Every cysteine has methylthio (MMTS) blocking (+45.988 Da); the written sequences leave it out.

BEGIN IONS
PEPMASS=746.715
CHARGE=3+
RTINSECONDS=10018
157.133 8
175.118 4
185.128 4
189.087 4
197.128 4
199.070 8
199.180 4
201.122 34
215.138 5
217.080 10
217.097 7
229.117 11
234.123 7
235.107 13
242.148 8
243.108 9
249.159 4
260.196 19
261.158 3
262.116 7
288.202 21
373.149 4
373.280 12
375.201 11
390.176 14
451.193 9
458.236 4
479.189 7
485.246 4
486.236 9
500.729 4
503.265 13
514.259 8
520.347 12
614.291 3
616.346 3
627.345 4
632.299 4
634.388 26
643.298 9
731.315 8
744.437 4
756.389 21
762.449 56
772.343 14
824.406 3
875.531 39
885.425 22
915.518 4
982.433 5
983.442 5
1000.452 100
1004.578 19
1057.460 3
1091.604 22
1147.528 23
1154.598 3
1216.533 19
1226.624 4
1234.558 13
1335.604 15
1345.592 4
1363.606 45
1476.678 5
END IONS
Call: DLERLEEDFSEIQNFIIK
Confidence in the match: 0.99
Next best: none close
PTMs: none; Intensity explained: 80%; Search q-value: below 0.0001; Taxon: Saccharomyces cerevisiae
Annotated peaks: 189.087 internal SE-CO | 199.070 internal SE-H2O | 201.122 a2 | 217.080 internal SE | 217.097 internal FS-H2O | 229.117 b2 | 234.123 internal NF-CO | 235.107 internal FS | 242.148 internal IQ | 243.108 internal QN | 260.196 y2 | 261.158 internal FI | 262.116 internal NF | 373.280 y3 | 375.201 internal NFI | 390.176 internal QNF | 500.729 b8 2+ | 514.259 b4 | 520.347 y4 | 627.345 b5 | 634.388 y5 | 756.389 b6 | 762.449 y6 | 875.531 y7 | 885.425 b7 | 982.433 b8-H2O | 983.442 b8-NH3 | 1000.452 b8 | 1004.578 y8 | 1091.604 y9 | 1147.528 b9 | 1216.533 b10-H2O | 1234.558 b10 | 1335.604 a11 | 1345.592 b11-H2O | 1363.606 b11 | 1476.678 b12

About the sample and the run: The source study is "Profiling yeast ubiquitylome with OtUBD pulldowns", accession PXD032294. The sample under study is from Saccharomyces cerevisiae. The sample: material: whole cell lysate, affinity pulldown eluate; medium: YPD; time: mid-exponential phase. The sample was digested using trypsin. Instrument of acquisition: Q Exactive.